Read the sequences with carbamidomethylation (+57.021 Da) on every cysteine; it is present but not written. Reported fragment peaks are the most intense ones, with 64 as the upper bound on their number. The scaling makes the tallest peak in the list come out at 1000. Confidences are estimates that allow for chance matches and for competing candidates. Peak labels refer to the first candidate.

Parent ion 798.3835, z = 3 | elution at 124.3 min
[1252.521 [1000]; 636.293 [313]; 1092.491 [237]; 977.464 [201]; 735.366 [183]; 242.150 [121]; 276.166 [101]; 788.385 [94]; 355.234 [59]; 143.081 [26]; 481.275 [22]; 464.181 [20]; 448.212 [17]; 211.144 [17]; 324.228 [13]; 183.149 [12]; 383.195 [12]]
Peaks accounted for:
* 143.081 = b1
* 183.149 = int(PL-CO)
* 211.144 = int(PL)
* 242.150 = b2
* 276.166 = y2
* 324.228 = int(PLI)
* 355.234 = b3
* 383.195 = int(GDPL)
* 448.212 = y4
* 481.275 = b5-H2O
* 636.293 = y6
* 735.366 = y7
* 977.464 = y9
* 1092.491 = y10
* 1252.521 = y11
Candidate peptides:
* [Carbamyl]-VVISGFGDPLICDNQVSTGDTR [probable, 85%]
Molecular formula: C100H161N29O37S | Monoisotopic mass: 2392.1329 Da | Precursor error: -1.8 ppm | Intensity explained: 95% | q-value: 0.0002 | Organism: Homo sapiens | Residues whose order the peaks leave open: S4-I11, N14-Q15, S17-T18, G19-D20, T21-R22

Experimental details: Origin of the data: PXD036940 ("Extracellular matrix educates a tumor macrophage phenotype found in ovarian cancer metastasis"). The sample originates from Homo sapiens. Sample details: clinical group: ovarian cancer metastasis; extract: ECM enrichment, urea solubilization, trypsin digest. Proteins were proteolysed with trypsin. The instrument used was Q Exactive.